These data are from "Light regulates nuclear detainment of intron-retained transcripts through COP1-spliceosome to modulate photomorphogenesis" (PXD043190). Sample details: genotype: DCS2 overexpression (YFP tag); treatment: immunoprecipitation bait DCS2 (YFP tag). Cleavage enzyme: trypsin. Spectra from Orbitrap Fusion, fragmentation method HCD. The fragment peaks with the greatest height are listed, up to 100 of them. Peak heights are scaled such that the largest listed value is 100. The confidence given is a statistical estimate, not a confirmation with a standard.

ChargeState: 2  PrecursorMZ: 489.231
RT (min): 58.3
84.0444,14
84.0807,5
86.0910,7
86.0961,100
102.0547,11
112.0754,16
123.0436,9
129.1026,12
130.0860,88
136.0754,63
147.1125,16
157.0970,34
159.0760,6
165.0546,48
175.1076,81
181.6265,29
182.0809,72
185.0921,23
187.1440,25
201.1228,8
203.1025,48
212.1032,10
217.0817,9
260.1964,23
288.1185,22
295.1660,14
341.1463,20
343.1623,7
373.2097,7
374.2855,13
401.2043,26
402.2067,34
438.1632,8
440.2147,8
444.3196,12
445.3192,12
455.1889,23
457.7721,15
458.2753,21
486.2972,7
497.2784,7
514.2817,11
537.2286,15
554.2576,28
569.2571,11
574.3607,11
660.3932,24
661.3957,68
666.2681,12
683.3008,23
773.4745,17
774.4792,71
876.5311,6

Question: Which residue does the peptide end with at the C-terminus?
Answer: Tyrosine (Y).

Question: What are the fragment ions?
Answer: 182.0809 y(1) +Y; 295.1660 y(2) +L; 212.1032 b(2) +NP; 341.1463 b(3) +E; 455.1889 b(4) +N; 554.2576 b(5) +V; 683.3008 b(6) +E; 438.1632 b(4)-NH3; 537.2286 b(5)-NH3; 666.2681 b(6)-NH3; 343.1623 int. ENV; 440.2147 int. PENV; 569.2571 int. PENVE; 84.0444 immonium E-H2O; 86.0961 immonium L/I; 102.0547 immonium E; 136.0754 immonium Y

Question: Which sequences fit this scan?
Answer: NPENVELY
Confidence: 0.99
Also possible: none

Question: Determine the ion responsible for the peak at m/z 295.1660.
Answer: The signal at m/z 295.1660 corresponds to y(2), namely the last 2 residues (LY), charge 1+.